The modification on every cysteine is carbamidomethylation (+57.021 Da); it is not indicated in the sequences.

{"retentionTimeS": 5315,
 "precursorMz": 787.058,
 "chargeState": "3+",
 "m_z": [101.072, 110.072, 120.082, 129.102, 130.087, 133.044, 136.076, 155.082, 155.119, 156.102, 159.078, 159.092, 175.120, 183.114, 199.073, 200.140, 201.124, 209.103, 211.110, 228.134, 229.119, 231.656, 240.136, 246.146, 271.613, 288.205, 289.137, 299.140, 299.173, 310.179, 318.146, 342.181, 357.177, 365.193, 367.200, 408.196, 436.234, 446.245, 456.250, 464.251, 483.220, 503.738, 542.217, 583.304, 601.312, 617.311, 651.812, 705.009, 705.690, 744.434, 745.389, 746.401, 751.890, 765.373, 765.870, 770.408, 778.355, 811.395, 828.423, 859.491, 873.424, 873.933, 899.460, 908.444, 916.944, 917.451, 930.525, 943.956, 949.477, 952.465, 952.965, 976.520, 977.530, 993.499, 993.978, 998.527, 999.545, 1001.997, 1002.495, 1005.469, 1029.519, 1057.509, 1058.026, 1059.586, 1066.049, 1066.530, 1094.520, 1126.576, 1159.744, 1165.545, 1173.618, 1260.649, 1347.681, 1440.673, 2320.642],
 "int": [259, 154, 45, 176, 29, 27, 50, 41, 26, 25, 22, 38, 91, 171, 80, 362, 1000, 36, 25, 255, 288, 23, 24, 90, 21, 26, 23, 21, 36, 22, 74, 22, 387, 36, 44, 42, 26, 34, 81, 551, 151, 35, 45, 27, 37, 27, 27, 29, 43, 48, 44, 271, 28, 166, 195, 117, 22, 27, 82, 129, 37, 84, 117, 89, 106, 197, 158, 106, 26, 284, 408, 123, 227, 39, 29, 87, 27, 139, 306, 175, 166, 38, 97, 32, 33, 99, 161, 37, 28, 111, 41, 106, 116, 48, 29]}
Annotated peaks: y2 (310.179); y3 (367.200); y4 (464.251); y5 (601.312); y8 (1005.469); y12 2+ (751.890); y14 2+ (873.424); y15 2+ (916.944); y16 2+ (952.465); y17 2+ (1001.997); b2 (229.119); b3 (357.177); b4 (456.250); y1-H2O (129.102); y1-NH3 (130.087); y4-H2O (446.245); y15-NH3 2+ (908.444); y16-NH3 2+ (943.956); y17-NH3 2+ (993.499); y18-NH3 2+ (1057.509); b2-H2O (211.110); b10-NH3 (1066.530); a2 (201.124); int(QVA) (299.173); int(PGY) (318.146); int(PCFH) (542.217); imm. Q (101.072); imm. H (110.072); imm. F (120.082); imm. C(cam) (133.044); imm. Y (136.076); y15 2+ isotope (917.451); y16 2+ isotope (952.965); y17 2+ isotope (1002.495)
Call: DIQVASNEILRDPCFHPGYK
Match confidence: near certain, 99%
Matched intensity: 53% | Cleavages seen: 11 of 19 | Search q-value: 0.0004 | Neutral mass: 2358.152 Da | Residues the ladder does not order: D1-I2, N7-E8, I9-D12, P13-F15, Y19-K20

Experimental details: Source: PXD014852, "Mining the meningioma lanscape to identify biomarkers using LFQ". Species of origin: Homo sapiens. The sample: material: brain tumor tissue; clinical group: meningioma. Protease: trypsin. MS2 spectra: HCD, acquired on Q Exactive.